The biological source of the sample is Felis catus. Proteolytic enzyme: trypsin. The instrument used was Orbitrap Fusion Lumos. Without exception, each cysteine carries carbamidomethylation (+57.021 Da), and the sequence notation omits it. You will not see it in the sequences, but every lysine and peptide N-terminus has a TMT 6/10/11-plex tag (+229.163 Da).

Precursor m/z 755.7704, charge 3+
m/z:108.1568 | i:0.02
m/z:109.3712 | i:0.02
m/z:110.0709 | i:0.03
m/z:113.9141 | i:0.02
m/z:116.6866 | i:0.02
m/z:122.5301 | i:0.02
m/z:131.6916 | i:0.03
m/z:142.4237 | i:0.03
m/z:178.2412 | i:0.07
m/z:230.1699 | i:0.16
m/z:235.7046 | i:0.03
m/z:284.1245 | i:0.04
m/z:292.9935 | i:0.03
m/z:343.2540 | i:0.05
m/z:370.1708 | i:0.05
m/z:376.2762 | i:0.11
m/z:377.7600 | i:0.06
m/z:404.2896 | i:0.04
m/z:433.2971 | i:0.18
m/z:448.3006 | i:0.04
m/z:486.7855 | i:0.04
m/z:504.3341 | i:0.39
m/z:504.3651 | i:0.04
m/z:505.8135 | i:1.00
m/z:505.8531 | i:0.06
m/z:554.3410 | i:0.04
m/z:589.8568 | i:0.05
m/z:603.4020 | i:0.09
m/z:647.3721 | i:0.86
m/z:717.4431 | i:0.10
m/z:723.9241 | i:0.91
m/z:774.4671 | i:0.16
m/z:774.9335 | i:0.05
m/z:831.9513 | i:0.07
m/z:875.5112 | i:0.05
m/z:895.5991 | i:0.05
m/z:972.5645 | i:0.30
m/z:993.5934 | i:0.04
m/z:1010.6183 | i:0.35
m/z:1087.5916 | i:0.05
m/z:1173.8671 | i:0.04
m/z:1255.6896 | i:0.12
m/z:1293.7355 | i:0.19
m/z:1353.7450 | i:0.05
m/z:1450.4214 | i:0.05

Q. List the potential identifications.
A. SRPVILDPADPTGNVAGK
Confidence: 0.99

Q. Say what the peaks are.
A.
  376.2762 y1 +K
  433.2971 y2 +G
  504.3341 y3 +A
  603.4020 y4 +V
  717.4431 y5 +N
  774.4671 y6 +G
  875.5112 y7 +T
  972.5645 y8 +P
  486.7855 y8(2+)
  1087.5916 y9 +D
  1255.6896 y11 +PA
  895.5991 b6
  448.3006 b6(2+)
  1010.6183 b7 +D
  505.8135 b7(2+)
  554.3410 b8(2+) +P
  589.8568 b9(2+) +A
  1293.7355 b10 +D
  647.3721 b10(2+)
  774.9335 b13(2+) +PTG
  831.9513 b14(2+) +N
  993.5934 b7-17
  284.1245 int(DPA)
  370.1708 int(PTGN)
  230.1699 intact tag

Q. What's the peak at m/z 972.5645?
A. The peak at m/z 972.5645 comes from y8, that is, the last 8 residues (PTGNVAGK), charge 1+.